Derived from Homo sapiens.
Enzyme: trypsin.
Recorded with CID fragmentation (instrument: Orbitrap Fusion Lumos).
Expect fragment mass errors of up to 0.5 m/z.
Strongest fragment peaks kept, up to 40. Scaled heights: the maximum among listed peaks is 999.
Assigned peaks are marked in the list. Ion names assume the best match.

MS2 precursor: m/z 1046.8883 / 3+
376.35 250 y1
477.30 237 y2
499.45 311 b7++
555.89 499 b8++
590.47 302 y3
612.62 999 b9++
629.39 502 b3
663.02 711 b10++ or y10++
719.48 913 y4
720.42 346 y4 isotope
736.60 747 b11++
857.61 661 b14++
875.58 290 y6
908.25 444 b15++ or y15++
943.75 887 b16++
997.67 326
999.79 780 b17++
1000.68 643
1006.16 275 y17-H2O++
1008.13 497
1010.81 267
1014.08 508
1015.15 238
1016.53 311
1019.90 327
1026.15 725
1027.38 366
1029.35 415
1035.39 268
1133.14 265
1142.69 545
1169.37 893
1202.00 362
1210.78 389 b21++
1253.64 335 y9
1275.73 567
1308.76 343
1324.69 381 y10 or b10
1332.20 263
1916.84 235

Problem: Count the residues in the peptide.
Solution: 25 residues long.

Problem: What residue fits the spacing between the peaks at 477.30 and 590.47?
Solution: The two peaks differ by 113.17; this matches leucine or isoleucine (L/I), residue mass 113.08.

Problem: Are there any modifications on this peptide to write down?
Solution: Yes. Modification entry: a TMT 6/10/11-plex tag on the N-terminus, trioxidation on C19 and a TMT 6/10/11-plex tag on K25.

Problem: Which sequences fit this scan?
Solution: (tmt)-NERPDGVLLTFGGQTALNC(triox)GVELTK(tmt) (prob. 90%)

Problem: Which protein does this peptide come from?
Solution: Multifunctional protein CAD (CAD, P27708), residues 466 to 490.